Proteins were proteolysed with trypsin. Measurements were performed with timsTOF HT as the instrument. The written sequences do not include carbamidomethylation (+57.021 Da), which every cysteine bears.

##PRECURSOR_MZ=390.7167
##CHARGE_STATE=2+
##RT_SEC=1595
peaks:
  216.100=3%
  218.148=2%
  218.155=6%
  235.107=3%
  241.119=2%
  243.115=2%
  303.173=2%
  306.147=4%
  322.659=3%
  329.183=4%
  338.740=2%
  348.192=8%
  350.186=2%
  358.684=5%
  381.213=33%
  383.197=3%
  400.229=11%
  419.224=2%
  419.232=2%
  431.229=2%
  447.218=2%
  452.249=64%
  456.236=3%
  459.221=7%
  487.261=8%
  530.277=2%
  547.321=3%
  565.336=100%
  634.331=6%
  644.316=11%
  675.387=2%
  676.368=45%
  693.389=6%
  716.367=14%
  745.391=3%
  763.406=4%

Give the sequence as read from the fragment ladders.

The 2+ precursor ion, m/z 390.7167, has neutral mass 779.419 Da.

Starting from water plus a proton (19.018), the y series reads from the C-terminus:
y2 218.148: +199.130 = a gap that fits A + K (order open)
y3 381.213: +163.065 = Y
y4 452.249: +71.036 = A
y5 565.336: +113.087 = L/I
y6 693.389: +128.053 = Q
Difference between MH+ and the last y ion: 87.04 = S

b ladder (N-terminus first), start = proton (1.007):
b2 216.100: +215.093 = a gap that fits N + T, or Q + S (order open)
b3 329.183: +113.083 = L/I
b 634.331: +305.148 = unidentified residues
Subtracting water and the last b ion from MH+: 128.08 = K

Across the two ladders, b 634.331 to the complement of y 218.148: 71.05 = A

The matching sequence is SQIAYAK, which has a calculated mass of 779.418 Da. These steps cannot tell L from I.

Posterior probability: 0.99
Assigned peaks:
- y2, 218.148
- y3, 381.213
- y4, 452.249
- y5, 565.336
- y6, 693.389
- b2, 216.100
- b3, 329.183
- b6, 634.331
- y6-NH3, 676.368
- b4-NH3, 383.197
- int. AY, 235.107
- int. AYA, 306.147
- int. IAY, 348.192
- int. IAYA, 419.232